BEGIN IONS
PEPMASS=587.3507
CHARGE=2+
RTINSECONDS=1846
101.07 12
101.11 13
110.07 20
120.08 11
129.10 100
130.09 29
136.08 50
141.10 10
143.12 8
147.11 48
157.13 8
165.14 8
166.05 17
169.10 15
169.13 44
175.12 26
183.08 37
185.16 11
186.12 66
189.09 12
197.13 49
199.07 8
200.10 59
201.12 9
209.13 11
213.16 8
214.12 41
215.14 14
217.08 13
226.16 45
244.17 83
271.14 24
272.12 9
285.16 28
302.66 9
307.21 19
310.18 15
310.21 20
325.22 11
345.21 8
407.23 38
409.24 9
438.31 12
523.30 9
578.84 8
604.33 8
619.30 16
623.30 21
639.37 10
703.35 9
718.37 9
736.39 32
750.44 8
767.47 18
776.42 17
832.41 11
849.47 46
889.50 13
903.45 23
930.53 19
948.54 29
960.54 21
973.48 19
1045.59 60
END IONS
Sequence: KPVILTDYPK (99%)
Mods: none
Elemental formula: C56H92N12O15
Precursor mass error: +5.4 ppm
Bond coverage: 8 of 9
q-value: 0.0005
Precursor neutral mass: 1172.687 Da
Peak identities: 101.11 a_1 | 129.10 y_1-H2O | 130.09 y_1-NH3 | 136.08 Imm-Y | 147.11 y_1 | 169.13 int(PV-CO) | 185.16 int(VI-CO) | 189.09 int(TD-CO) | 197.13 int(PV) | 199.07 int(TD-H2O) | 209.13 b_2-NH3 | 213.16 int(VI) | 215.14 int(LT) | 217.08 int(TD) | 226.16 b_2 | 244.17 y_2 | 307.21 b_3-H2O | 310.21 int(PVI) | 325.22 b_3 | 407.23 y_3 | 438.31 b_4 | 523.30 y_9^2 | 578.84 parent-NH3^2 | 623.30 y_5 | 639.37 int(PVILTD) | 718.37 y_6-H2O | 736.39 y_6 | 750.44 b_7-NH3 | 767.47 b_7 | 849.47 y_7 | 930.53 b_8 | 948.54 y_8 | 1045.59 y_9
Probably mixed in: NVAITASQLEK/2 at m/z 587.33, with 214.12 b_2 | 285.16 b_3 | 604.33 y_5 | 776.42 y_7 | 889.50 y_8 | 960.54 y_9

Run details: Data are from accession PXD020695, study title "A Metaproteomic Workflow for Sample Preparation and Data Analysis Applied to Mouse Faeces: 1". Sample details: organism: mouse gut metagenome; material: faeces. The protein sample was treated with trypsin for digestion. Instrument and fragmentation method: Q Exactive HF, HCD.